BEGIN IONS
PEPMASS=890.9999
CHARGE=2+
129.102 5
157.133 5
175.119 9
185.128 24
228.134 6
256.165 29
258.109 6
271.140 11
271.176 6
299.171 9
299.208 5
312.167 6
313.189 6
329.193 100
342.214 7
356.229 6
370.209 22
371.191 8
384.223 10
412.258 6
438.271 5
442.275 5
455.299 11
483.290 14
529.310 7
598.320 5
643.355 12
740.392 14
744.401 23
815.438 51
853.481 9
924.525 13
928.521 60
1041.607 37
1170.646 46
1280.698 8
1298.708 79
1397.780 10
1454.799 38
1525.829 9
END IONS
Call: IAAAGVQEIIATNSIPGR (99%)
Bonds covered: 15 of 17
Protein match: ribose-phosphate diphosphokinase (prs, A0A060HKY2)
Position in protein: 260-277
Taxon: Nitrososphaera viennensis
Order not fixed by the main ion series: I1-A2, P16-G17
Peaks accounted for: 157.133 = a2, 175.119 = y1, 185.128 = b2, 228.134 = int(VQ), 256.165 = b3, 258.109 = int(QE), 271.140 = int(AAAG), 299.171 = int(AAGV), 312.167 = y3-NH3, 329.193 = y3, 356.229 = a5, 371.191 = int(QEI), 384.223 = b5, 442.275 = y4, 455.299 = a6, 483.290 = b6, 529.310 = y5, 643.355 = y6, 740.392 = b8, 744.401 = y7, 815.438 = y8, 853.481 = b9, 928.521 = y9, 1041.607 = y10, 1170.646 = y11, 1280.698 = y12-H2O, 1298.708 = y12, 1397.780 = y13, 1454.799 = y14, 1525.829 = y15

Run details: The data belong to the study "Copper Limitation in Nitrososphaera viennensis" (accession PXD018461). The sample originates from Nitrososphaera viennensis EN76. Recorded for this sample: strain: EN76; material: cells; treatment: copper limitation (TETA chelator); time: 13 days; extract: TRIzol protein extract. Digestion: trypsin. Source instrument: Q Exactive Plus. The software merged each recognised isotope cluster into one peak at charge 1.